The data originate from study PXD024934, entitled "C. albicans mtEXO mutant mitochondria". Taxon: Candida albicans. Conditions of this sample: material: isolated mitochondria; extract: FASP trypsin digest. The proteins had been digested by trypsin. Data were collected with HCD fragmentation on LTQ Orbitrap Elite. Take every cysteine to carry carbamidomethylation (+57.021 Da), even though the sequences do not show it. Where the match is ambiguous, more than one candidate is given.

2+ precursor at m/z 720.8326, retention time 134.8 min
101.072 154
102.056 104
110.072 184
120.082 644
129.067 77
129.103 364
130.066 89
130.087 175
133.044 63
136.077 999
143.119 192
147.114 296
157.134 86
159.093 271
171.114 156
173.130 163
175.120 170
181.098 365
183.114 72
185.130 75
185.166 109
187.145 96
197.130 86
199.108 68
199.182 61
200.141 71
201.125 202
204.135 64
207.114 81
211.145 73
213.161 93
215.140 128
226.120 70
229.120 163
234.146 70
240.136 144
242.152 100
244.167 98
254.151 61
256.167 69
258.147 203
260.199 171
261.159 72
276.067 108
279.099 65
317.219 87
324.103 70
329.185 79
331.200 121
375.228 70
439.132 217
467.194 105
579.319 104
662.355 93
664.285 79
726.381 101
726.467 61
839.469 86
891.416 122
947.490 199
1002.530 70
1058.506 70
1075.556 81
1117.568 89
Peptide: YCDYIFGFDIK, 99%
Elemental formula: C69H93N13O19S
Calculated mass: 1439.6431 Da
Bonds covered: 8 of 10
Protein: Pho86p (PHO86, A0A1D8PI08)
Residues: 140-150
Species: Candida albicans
Precursor neutral mass: 1439.651 Da
Residues whose order the peaks leave open: Y1-C2, G7-F8
Ions assigned: imm. Y = 136.077; imm. F = 120.082; y1-H2O = 129.103; y1 = 147.114; b3 = 439.132; y1-NH3 = 130.087; y2 = 260.199; FGFD internal = 467.194; y5 = 579.319; y6 = 726.381; y9 = 1117.568; y7 = 839.469; y3 = 375.228; b2 = 324.103; y8 = 1002.530; imm. C(cam) = 133.044